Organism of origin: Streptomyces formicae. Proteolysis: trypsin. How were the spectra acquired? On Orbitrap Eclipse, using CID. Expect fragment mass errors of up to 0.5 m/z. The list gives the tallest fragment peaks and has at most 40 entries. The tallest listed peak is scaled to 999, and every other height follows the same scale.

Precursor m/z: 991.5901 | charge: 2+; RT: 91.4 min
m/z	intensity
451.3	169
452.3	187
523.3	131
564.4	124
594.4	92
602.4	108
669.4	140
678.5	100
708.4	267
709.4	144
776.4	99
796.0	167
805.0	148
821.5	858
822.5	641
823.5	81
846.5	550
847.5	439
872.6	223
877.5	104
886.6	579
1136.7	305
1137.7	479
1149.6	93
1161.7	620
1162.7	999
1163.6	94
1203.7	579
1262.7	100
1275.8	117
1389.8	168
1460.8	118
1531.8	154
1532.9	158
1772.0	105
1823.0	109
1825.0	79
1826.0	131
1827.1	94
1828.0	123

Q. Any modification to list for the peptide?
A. Yes, it carries a TMTpro tag on the N-terminus and a TMTpro tag on K13.

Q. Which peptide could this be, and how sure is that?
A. (+304.21)-FAANLPAFPANLK(+304.21)
Chance of being right: 0.99

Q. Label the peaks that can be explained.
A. 451.3 [y1] | 452.3 [b1] | 523.3 [b2] | 564.4 [y2] | 594.4 [b3] | 678.5 [y3] | 708.4 [b4] | 709.4 [b4 isotope] | 821.5 [b5] | 846.5 [y5] | 1136.7 [b8] | 1161.7 [y8] | 1531.8 [b12] | 1532.9 [b12 isotope]